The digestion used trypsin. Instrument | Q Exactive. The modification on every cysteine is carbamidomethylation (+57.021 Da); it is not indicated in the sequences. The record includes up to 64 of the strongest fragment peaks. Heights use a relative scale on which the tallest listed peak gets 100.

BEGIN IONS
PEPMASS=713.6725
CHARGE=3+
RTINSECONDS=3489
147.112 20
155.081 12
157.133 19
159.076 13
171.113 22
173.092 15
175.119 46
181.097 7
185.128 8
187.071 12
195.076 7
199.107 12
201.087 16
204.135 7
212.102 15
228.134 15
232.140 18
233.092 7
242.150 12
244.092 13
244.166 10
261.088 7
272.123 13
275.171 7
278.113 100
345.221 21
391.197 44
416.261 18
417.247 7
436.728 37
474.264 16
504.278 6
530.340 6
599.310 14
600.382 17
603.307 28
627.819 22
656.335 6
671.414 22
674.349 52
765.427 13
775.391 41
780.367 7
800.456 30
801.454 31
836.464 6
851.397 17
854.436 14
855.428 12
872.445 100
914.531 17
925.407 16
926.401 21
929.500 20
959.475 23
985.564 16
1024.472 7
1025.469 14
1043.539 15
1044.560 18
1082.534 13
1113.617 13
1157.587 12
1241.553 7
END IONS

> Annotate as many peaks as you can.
[(175.12, "y(1) +R"), (232.14, "y(2) +G"), (345.22, "y(3) +I"), (474.26, "y(4) +E"), (603.31, "y(5) +E"), (674.35, "y(6) +A"), (775.39, "y(7) +T"), (872.45, "y(8) +P"), (436.73, "y(8)^2"), (959.48, "y(9) +S"), (278.11, "b(2) +YN"), (391.20, "b(3) +I"), (504.28, "b(4) +L"), (656.34, "y(6)-H2O"), (854.44, "y(8)-H2O"), (855.43, "y(8)-NH3"), (261.09, "b(2)-NH3"), (155.08, "internal TA-H2O"), (159.08, "internal GT"), (171.11, "internal IG"), (173.09, "internal TA"), (181.10, "internal PT-H2O"), (199.11, "internal PT"), (201.09, "internal AE"), (228.13, "internal NI"), (242.15, "internal LQ")]

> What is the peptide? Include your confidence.
YNILQQM[Oxidation]DGTSPTAEEIGR [99%]